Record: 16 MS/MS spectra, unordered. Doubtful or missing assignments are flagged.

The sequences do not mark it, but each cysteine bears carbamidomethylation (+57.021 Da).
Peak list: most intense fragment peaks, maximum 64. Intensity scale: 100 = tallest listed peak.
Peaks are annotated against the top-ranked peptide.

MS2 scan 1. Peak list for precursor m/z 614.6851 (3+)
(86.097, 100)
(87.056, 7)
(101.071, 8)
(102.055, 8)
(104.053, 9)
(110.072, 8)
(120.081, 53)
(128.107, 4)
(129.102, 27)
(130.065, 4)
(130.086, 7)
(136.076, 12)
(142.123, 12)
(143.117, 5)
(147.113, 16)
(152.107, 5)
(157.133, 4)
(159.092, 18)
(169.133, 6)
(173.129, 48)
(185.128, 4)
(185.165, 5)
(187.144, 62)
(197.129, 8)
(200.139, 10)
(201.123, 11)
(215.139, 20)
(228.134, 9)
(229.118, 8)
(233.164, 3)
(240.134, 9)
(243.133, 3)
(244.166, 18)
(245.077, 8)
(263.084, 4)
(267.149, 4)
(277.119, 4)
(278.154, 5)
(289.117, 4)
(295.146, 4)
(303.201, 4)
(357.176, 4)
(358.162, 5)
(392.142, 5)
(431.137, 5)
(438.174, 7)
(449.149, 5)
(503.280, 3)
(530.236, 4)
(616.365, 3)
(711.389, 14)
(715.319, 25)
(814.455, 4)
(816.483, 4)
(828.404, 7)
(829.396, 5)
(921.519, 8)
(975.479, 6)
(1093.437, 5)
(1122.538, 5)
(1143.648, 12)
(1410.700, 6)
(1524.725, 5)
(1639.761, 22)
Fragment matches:
y1: 147.113
y4: 503.280
y5: 616.365
y7: 816.483
y10: 1143.648
y14++: 814.455
b2: 215.139
y1-H2O: 129.102
y1-NH3: 130.086
b2-H2O: 197.129
a2: 187.144
parent++: 921.519
NIE internal: 357.176
imm. L/I: 86.097
imm. N: 87.056
imm. E: 102.055
imm. M: 104.053
First choice: TLNIEKPVMSILENLK
Est. probability: 90%
Precursor mass error: +0.1 ppm
Backbone bonds with an ion: 6 of 15
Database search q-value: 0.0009
Species: Nematostella vectensis
Order not fixed by the main ion series: T1-L2, N3-K6, P7-M9, S10-I11, E13-L15

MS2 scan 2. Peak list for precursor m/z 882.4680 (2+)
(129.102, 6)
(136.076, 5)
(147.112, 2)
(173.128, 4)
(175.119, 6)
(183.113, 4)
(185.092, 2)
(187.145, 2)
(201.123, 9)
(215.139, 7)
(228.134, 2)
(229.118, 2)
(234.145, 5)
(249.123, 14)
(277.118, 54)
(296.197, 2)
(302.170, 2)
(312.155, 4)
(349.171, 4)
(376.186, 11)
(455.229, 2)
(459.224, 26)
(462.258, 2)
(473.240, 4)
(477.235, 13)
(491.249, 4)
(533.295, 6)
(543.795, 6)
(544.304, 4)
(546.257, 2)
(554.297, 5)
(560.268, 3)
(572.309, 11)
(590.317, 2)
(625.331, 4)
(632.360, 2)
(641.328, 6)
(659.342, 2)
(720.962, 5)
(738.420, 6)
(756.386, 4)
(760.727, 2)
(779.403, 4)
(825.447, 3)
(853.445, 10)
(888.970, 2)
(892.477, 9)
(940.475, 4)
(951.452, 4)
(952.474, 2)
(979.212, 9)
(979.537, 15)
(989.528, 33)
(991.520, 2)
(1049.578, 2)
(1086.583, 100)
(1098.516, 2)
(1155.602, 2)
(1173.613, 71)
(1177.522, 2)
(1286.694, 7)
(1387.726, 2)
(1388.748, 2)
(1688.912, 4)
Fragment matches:
y1: 147.112
y4: 462.258
y5: 533.295
y6: 590.317
b2: 229.118
b4: 473.240
b9: 1086.583
b9++: 543.795
b10: 1173.613
b13: 1388.748
y1-H2O: 129.102
y6-H2O: 572.309
y7-H2O: 659.342
b4-H2O: 455.229
b10-H2O: 1155.602
a2: 201.123
First choice: LDIMEKRISSGASVEK with an M+1 precursor
Est. probability: 85%
Backbone bonds with an ion: 8 of 15
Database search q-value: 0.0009
Species: Nematostella vectensis
Order not fixed by the main ion series: L1-D2, I3-M4, E5-S9, V14-E15

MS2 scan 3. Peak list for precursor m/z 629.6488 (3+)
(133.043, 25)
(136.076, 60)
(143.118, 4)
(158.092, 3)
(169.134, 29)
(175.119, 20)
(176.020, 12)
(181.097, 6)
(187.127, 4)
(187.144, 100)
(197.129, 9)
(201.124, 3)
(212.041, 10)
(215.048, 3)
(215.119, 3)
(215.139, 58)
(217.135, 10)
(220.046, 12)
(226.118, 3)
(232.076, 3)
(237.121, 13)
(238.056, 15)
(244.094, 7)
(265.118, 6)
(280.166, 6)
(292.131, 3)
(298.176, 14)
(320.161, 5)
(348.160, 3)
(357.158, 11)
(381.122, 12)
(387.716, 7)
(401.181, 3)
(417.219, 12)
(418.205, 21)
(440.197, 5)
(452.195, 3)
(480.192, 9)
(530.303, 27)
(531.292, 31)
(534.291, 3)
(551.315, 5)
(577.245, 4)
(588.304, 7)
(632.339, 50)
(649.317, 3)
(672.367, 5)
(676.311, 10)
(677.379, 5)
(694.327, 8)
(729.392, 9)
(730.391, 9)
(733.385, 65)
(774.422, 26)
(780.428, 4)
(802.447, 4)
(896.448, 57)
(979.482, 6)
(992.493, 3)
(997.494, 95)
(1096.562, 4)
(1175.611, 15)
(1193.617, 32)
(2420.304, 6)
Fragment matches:
y1: 175.119
y3: 418.205
y4: 531.292
y5: 632.339
y6: 733.385
y7: 896.448
y8: 997.494
y9: 1096.562
y10: 1193.617
b2: 215.139
b5: 534.291
b6: 694.327
y1-NH3: 158.092
y3-NH3: 401.181
y8-H2O: 979.482
y10-H2O: 1175.611
y10-H2O++: 588.304
b2-H2O: 197.129
b6-H2O: 676.311
a2: 187.144
VT internal: 201.124
TY-CO internal: 237.121
NE internal: 244.094
TY internal: 265.118
PVT-H2O internal: 280.166
PVT internal: 298.176
VGY internal: 320.161
CPV internal: 357.158
GYC internal: 381.122
VGYC internal: 480.192
imm. C(cam): 133.043
imm. Y: 136.076
First choice: TLVGYCPVTYTTLNER
Est. probability: 99%
Precursor mass error: +0.1 ppm
Backbone bonds with an ion: 11 of 15
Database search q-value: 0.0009
Species: Nematostella vectensis
Order not fixed by the main ion series: T1-L2, V3-Y5, N14-E15

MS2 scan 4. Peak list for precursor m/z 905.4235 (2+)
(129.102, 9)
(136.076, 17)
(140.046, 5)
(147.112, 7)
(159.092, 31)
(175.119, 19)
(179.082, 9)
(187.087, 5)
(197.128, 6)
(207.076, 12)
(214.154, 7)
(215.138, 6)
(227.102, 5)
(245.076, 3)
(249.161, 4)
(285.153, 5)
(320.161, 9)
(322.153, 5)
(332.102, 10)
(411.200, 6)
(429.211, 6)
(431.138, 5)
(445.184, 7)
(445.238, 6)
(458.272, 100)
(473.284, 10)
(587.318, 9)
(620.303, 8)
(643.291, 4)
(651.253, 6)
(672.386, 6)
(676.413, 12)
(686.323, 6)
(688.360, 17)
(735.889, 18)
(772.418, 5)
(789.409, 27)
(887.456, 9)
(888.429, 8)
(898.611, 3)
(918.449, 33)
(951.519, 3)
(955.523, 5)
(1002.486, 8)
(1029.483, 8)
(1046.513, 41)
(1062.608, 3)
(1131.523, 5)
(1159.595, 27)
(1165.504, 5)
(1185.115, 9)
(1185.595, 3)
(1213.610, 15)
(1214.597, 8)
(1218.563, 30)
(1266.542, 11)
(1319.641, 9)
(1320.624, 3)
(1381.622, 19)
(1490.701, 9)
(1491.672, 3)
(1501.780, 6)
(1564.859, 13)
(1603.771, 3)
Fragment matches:
y1: 175.119
y4: 458.272
y5: 587.318
y6: 688.360
y7: 789.409
y8: 918.449
y9: 1046.513
y10: 1159.595
y11: 1319.641
y13: 1490.701
y14: 1603.771
b1: 207.076
b2: 320.161
b5: 651.253
y9-NH3: 1029.483
a1: 179.082
EP internal: 227.102
LGN internal: 285.153
GNC internal: 332.102
LGNC internal: 445.184
imm. Y: 136.076
First choice: [Carbamyl]-YLGNCLQETTEPSVR
Est. probability: 90%
Precursor mass error: -2.1 ppm
Backbone bonds with an ion: 11 of 14
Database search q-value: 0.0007
Species: Nematostella vectensis
Order not fixed by the main ion series: G3-N4, P12-V14

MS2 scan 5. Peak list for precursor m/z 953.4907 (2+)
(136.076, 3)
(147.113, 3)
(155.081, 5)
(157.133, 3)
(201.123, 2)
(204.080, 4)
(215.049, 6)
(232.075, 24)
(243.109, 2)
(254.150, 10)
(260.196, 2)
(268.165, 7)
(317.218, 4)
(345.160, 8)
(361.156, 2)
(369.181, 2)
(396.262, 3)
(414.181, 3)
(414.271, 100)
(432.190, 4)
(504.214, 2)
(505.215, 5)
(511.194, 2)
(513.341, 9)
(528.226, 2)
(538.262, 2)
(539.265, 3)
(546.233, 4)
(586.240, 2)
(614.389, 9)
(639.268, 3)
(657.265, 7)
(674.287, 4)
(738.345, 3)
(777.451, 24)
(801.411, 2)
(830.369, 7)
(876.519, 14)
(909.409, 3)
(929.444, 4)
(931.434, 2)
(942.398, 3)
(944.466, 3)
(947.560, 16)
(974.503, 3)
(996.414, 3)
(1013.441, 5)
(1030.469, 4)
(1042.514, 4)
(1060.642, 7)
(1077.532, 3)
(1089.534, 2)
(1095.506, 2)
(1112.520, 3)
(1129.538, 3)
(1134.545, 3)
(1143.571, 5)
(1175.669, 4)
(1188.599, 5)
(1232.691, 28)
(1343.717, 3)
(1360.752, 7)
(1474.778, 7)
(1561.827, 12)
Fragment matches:
y1: 147.113
y2: 260.196
y3: 317.218
y4: 414.271
y5: 513.341
y6: 614.389
y7: 777.451
y8: 876.519
y9: 947.560
y10: 1060.642
y11: 1175.669
y12: 1232.691
y13: 1360.752
y14: 1474.778
y15: 1561.827
b2: 232.075
b3: 345.160
b4: 432.190
b5: 546.233
b6: 674.287
b10: 1030.469
b11: 1129.538
y4-H2O: 396.262
y13-NH3: 1343.717
b4-H2O: 414.181
b5-H2O: 528.226
b6-NH3: 657.265
b9-NH3: 942.398
b10-NH3: 1013.441
b11-NH3: 1112.520
a2: 204.080
PG internal: 155.081
LS internal: 201.123
NQ internal: 243.109
VPG internal: 254.150
PGL internal: 268.165
CLS internal: 361.156
imm. Y: 136.076
First choice: ACLSNQGDLAVYTVPGLK
Est. probability: 99%
Precursor mass error: +0.1 ppm
Backbone bonds with an ion: 16 of 17
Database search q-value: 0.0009
Species: Nematostella vectensis
Order not fixed by the main ion series: A1-C2

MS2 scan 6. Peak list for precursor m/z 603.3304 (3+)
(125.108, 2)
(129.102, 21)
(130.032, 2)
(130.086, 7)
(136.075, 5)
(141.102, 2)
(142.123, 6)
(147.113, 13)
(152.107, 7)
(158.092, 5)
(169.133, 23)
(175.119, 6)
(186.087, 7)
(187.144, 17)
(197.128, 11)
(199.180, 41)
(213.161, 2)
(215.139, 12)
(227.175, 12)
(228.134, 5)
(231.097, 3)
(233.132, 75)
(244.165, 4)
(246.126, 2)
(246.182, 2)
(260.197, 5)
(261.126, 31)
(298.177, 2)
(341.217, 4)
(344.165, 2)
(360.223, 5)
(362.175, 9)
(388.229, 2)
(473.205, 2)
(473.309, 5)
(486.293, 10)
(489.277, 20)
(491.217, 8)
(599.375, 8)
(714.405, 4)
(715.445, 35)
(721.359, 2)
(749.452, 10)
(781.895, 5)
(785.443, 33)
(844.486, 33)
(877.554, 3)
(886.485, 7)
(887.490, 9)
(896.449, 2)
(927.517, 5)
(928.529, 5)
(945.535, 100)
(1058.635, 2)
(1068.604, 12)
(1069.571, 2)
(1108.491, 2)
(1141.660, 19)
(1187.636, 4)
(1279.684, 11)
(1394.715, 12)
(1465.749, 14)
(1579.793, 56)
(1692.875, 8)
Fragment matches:
y1: 147.113
y2: 246.182
y3: 360.223
y4: 473.309
y6: 749.452
y7: 877.554
y11: 1279.684
y12: 1394.715
y13: 1465.749
y14: 1579.793
y15: 1692.875
b2: 227.175
b3: 341.217
y1-H2O: 129.102
y1-NH3: 130.086
y14-NH3++: 781.895
a2: 199.180
imm. Y: 136.075
First choice: IINADSEDAKYIINVK with an M+2 precursor
Est. probability: 99%
Backbone bonds with an ion: 11 of 15
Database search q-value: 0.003
Species: Nematostella vectensis
Order not fixed by the main ion series: S6-A9, Y11-I12

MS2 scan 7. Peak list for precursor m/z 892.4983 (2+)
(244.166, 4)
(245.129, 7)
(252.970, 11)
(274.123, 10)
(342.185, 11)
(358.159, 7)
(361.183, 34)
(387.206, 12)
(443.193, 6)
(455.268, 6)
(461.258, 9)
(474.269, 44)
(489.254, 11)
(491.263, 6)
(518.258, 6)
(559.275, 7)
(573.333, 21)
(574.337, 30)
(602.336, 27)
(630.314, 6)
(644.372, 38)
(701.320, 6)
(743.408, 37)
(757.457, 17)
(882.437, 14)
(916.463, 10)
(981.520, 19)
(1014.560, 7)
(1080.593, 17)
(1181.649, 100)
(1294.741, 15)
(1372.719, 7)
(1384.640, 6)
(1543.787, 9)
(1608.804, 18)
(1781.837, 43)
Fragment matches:
y6: 743.408
y10: 1181.649
y11: 1294.741
b2: 245.129
b4: 489.254
b5: 602.336
b3-H2O: 358.159
a4: 461.258
PML internal: 342.185
PMLL internal: 455.268
First choice: FPMLLPILDPDWVVK with an M+1 precursor
Est. probability: 90%
Backbone bonds with an ion: 4 of 14
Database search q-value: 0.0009
Species: Nematostella vectensis
Order not fixed by the main ion series: F1-P2, M3-L4, P6-D9, P10-K15

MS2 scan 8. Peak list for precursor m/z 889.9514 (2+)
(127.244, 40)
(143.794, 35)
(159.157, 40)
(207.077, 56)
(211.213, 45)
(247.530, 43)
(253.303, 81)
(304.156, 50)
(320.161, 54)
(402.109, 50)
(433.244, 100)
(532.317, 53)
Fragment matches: none
First choice: no reliable match

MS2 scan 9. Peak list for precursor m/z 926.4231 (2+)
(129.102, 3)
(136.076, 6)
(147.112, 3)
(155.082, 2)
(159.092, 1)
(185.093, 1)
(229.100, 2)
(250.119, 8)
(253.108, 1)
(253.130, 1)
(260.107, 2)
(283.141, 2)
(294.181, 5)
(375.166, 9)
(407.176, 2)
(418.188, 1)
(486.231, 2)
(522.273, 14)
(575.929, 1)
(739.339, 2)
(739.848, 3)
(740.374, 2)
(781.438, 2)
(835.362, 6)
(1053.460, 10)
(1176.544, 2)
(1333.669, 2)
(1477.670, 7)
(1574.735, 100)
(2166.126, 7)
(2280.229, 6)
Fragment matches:
y1: 147.112
y2: 294.181
y4: 522.273
y6: 740.374
y10: 1176.544
y13: 1477.670
y13++: 739.339
y14: 1574.735
b3: 375.166
y1-H2O: 129.102
b2-H2O: 260.107
a2: 250.119
PG internal: 155.082
PM internal: 229.100
PPGFS internal: 486.231
imm. Y: 136.076
First choice: NYPPGFSYADFAPMFK
Est. probability: 90%
Precursor mass error: -1.2 ppm
Backbone bonds with an ion: 7 of 15
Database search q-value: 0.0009
Species: Nematostella vectensis
Order not fixed by the main ion series: N1-Y2, P4-F6, S7-D10, F11-A12, P13-M14

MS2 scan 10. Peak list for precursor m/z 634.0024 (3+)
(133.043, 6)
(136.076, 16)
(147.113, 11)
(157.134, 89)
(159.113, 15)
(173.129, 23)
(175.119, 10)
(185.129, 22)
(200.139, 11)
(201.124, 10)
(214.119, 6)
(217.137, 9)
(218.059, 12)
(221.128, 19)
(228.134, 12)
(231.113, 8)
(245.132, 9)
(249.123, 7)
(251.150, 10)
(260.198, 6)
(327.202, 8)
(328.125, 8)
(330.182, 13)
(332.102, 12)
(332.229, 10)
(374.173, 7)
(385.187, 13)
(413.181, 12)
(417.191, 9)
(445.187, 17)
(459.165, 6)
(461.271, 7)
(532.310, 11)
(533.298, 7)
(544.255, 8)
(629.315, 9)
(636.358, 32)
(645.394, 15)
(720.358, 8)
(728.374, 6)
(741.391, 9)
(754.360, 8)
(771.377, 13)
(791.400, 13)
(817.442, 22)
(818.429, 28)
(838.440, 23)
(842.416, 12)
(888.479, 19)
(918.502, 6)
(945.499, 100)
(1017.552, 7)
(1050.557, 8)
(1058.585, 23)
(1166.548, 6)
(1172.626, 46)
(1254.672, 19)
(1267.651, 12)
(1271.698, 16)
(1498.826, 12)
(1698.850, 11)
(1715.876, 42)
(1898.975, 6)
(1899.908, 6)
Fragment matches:
y1: 147.113
y3: 332.229
y4: 461.271
y5: 532.310
y6: 645.394
y8: 817.442
y9: 888.479
y10: 945.499
y11: 1058.585
y12: 1172.626
y13: 1271.698
y13++: 636.358
y15: 1498.826
y17: 1715.876
b2: 185.129
b6: 629.315
b7: 728.374
b8: 842.416
y13-NH3: 1254.672
y17-NH3: 1698.850
a2: 157.134
NL-CO internal: 200.139
VN internal: 214.119
GC internal: 218.059
NL internal: 228.134
NLV internal: 327.202
GCN internal: 332.102
IGCN internal: 445.187
imm. C(cam): 133.043
First choice: AIGCNLVNIGAGDLAEGKK
Est. probability: 99%
Precursor mass error: -1.6 ppm
Backbone bonds with an ion: 13 of 18
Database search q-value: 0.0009
Species: Nematostella vectensis
Order not fixed by the main ion series: A1-I2, G3-C4, N5-L6, G12-D13, G17-K18

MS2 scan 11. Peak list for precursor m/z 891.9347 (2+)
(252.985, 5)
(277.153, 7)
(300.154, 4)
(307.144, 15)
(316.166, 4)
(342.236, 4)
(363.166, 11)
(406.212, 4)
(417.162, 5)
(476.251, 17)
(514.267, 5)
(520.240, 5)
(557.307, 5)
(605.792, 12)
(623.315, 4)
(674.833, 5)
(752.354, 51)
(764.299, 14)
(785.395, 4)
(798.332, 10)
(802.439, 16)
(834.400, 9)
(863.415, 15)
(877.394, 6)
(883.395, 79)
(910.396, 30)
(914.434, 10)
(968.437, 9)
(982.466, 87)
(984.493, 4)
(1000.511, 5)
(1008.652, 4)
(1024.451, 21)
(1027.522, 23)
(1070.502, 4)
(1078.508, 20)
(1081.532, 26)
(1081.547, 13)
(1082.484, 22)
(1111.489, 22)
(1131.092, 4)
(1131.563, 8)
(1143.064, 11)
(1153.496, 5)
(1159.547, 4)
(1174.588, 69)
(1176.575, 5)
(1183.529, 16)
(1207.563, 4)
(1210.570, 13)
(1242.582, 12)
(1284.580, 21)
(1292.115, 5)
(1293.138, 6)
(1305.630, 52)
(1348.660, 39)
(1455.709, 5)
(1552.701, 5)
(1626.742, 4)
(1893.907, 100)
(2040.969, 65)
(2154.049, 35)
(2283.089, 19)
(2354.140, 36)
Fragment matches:
b3: 300.154
b5: 557.307
b7: 785.395
b8: 914.434
b9: 1027.522
b9++: 514.267
b10: 1174.588
b11: 1305.630
b13: 1552.701
y9-H2O: 1111.489
First choice: DLATRPMELFMCSVL
Est. probability: 99%
Precursor mass error: +1.9 ppm
Backbone bonds with an ion: 8 of 14
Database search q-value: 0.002
Species: Nematostella vectensis
Order not fixed by the main ion series: D1-A3, T4-R5, P6-M7, C12-S13, V14-L15

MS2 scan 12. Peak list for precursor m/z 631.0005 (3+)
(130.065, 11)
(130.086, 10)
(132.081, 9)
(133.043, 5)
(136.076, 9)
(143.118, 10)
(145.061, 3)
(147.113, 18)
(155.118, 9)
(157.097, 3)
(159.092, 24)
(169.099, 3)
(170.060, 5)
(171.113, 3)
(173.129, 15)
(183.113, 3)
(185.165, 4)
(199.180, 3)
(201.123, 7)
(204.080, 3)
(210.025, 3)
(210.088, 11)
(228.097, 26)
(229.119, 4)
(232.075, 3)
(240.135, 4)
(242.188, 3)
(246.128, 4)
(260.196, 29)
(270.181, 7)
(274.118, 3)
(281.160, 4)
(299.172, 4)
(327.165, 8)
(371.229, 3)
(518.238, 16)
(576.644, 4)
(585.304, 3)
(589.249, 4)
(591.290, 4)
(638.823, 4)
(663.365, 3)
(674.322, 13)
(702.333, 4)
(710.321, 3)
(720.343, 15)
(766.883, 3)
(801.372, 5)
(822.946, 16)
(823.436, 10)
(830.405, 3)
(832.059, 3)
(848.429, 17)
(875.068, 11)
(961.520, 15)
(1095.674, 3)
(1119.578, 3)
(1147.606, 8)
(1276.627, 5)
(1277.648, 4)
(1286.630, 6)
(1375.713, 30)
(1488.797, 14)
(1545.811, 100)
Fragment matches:
y1: 147.113
y2: 260.196
y5: 591.290
y6: 720.343
y7: 848.429
y8: 961.520
y9: 1147.606
y10: 1276.627
y10++: 638.823
y11: 1375.713
y12: 1488.797
y13: 1545.811
y14++: 822.946
b2: 145.061
y1-NH3: 130.086
y2-H2O: 242.188
y6-H2O: 702.333
b3-H2O: 228.097
b4-H2O: 327.165
GL-CO internal: 143.118
VG internal: 157.097
GL internal: 171.113
TV-CO internal: 173.129
TV-H2O internal: 183.113
TV internal: 201.123
VE internal: 229.119
VGL internal: 270.181
IKE internal: 371.229
imm. W: 159.092
First choice: GSTVGLVEWIKESEDLK with an M+1 precursor
Est. probability: 99%
Backbone bonds with an ion: 13 of 16
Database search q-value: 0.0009
Species: Nematostella vectensis
Order not fixed by the main ion series: G1-S2, S13-D15

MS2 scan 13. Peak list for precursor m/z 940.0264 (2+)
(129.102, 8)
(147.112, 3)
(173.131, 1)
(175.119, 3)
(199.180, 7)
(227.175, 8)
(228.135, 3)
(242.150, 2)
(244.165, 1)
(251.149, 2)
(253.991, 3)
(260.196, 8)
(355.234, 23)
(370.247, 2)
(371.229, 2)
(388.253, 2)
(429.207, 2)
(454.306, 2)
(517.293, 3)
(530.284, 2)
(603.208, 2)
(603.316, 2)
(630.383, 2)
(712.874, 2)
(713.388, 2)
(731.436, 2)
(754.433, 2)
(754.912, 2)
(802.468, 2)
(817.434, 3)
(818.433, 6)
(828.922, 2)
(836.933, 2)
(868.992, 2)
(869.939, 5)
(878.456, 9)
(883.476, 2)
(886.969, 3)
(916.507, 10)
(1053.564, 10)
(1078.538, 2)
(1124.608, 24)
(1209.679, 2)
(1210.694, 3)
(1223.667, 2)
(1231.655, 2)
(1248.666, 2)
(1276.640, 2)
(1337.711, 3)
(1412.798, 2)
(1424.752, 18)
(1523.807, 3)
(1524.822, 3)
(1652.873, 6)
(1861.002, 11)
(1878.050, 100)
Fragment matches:
y1: 147.112
y2: 260.196
y3: 388.253
y4: 517.293
y5: 630.383
y6: 731.436
y7: 802.468
y8: 916.507
y9: 1053.564
y10: 1124.608
y11: 1223.667
y12: 1337.711
y13: 1424.752
y13++: 712.874
y14: 1523.807
b2: 227.175
b3: 355.234
b4: 454.306
b7: 754.433
b12: 1248.666
y1-H2O: 129.102
y3-NH3: 371.229
y15-H2O++: 817.434
b10-NH3++: 530.284
b12-NH3: 1231.655
a2: 199.180
parent: 1878.050
QV internal: 228.135
IQ internal: 242.150
QVSN internal: 429.207
y14 13C: 1524.822
First choice: LIQVSNVAHNATLEQLK with an M+1 precursor
Est. probability: 99%
Backbone bonds with an ion: 15 of 16
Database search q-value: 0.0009
Species: Nematostella vectensis
Order not fixed by the main ion series: none

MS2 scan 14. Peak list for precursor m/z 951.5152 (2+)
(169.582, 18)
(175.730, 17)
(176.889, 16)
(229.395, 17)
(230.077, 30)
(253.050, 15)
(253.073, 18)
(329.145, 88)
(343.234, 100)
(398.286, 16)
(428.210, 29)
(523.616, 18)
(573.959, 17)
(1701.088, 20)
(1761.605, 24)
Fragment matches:
y3: 343.234
b2: 230.077
b3: 329.145
b4: 428.210
First choice: [Carbamyl]-DAVVIEQEFLTSALPVK
Est. probability: 40%

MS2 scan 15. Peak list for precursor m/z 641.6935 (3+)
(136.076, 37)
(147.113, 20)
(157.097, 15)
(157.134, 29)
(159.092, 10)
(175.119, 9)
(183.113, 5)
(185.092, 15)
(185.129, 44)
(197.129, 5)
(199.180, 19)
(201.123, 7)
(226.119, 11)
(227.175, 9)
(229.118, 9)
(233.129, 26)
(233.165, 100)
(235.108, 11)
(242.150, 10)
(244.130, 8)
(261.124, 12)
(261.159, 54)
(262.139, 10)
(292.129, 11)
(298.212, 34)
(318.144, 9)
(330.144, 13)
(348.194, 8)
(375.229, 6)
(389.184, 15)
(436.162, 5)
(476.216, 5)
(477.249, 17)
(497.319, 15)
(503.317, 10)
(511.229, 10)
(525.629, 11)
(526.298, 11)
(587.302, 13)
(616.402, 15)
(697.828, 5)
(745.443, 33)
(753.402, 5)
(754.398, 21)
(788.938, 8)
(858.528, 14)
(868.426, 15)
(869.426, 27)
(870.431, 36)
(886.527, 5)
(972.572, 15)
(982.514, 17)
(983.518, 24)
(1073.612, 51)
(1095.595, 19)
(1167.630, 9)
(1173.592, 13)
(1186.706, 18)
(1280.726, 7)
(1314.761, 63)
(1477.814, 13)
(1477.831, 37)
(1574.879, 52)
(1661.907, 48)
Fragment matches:
y1: 147.113
y2: 262.139
y4: 503.317
y5: 616.402
y6: 745.443
y7: 858.528
y8: 972.572
y9: 1073.612
y10: 1186.706
y12: 1314.761
y13: 1477.831
y14: 1574.879
y14+++: 525.629
y15: 1661.907
b2: 261.159
b3: 348.194
y2-H2O: 244.130
a2: 233.165
SP-CO internal: 157.097
AI-CO internal: 157.134
SP internal: 185.092
AI internal: 185.129
LD-CO internal: 201.123
LD internal: 229.118
PY-CO internal: 233.129
FS internal: 235.108
GAI internal: 242.150
PY internal: 261.124
YGA internal: 292.129
PYG internal: 318.144
PYGA internal: 389.184
imm. Y: 136.076
First choice: LFSPYGAITNIELKLDK with an M+1 precursor
Est. probability: 99%
Backbone bonds with an ion: 13 of 16
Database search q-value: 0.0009
Species: Nematostella vectensis
Order not fixed by the main ion series: L1-F2, G6-A7, K14-L15

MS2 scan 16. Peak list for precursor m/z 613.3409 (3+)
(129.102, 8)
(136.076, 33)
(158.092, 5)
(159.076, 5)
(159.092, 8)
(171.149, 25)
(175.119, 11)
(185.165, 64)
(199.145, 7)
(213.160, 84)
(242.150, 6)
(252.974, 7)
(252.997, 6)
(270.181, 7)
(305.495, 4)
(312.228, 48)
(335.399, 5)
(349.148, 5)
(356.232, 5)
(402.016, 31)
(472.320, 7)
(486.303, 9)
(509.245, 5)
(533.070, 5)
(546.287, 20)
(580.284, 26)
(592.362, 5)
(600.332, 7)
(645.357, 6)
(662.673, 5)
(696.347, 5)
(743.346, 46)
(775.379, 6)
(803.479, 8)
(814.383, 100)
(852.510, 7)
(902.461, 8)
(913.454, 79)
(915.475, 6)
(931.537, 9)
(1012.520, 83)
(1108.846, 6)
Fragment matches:
y1: 175.119
y4: 509.245
y5: 580.284
y6: 743.346
y7: 814.383
y8: 913.454
y9: 1012.520
y1-NH3: 158.092
VV-CO internal: 171.149
VI-CO internal: 185.165
VV internal: 199.145
VI internal: 213.160
VVA internal: 270.181
VIV internal: 312.228
YAN internal: 349.148
imm. Y: 136.076
First choice: CPKVKVIVVAYANYGR with an M+1 precursor
Est. probability: 90%
Backbone bonds with an ion: 7 of 15
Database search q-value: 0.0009
Species: Nematostella vectensis
Order not fixed by the main ion series: C1-I7, N13-G15

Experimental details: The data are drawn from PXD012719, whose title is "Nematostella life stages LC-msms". The sample was sourced from Nematostella vectensis. Proteolysis was carried out with trypsin. Acquisition instrument: Q Exactive. Where isotope peaks gave a fragment's charge, it was converted to its singly charged m/z.